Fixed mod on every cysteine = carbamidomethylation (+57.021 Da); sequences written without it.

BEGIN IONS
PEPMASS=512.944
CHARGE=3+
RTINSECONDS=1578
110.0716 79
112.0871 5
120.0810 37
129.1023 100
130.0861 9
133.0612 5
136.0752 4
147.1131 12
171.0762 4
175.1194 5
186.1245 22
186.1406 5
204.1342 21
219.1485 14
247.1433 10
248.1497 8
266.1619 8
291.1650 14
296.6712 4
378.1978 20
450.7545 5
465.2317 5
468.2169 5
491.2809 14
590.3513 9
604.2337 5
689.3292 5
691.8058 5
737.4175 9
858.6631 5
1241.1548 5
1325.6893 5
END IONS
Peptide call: HKSDFGKFVLSSGK
Posterior probability: 99%
Other contenders: none in contention
Modifications: none; Elemental formula: C70H109N19O20; Monoisotopic mass: 1535.8096 Da; Matched intensity: 86%; Bonds covered: 9 of 13; From protein: Calreticulin (Calr, P18418); Position in protein: 42-55; Neutral mass: 1535.810 Da; Residues whose order the peaks leave open: H1-K2, S3-D4, F5-K7
Assigned peaks: y1+ 147.11 | y2+ 204.13 | y3+ 291.17 | y4+ 378.20 | y5+ 491.28 | y6+ 590.35 | y7+ 737.42 | b2+ 266.16 | b4+ 468.22 | y1-H2O+ 129.10 | y1-NH3+ 130.09 | y2-H2O+ 186.12 | b2-H2O+ 248.15 | b8-H2O++ 465.23 | int(FV-CO) 219.15 | int(FV) 247.14 | H immonium 110.07 | F immonium 120.08

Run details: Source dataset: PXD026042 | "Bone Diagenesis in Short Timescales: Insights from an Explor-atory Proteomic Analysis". Species sampled: Rattus rattus. The proteins had been digested by trypsin. Measured on Q Exactive HF.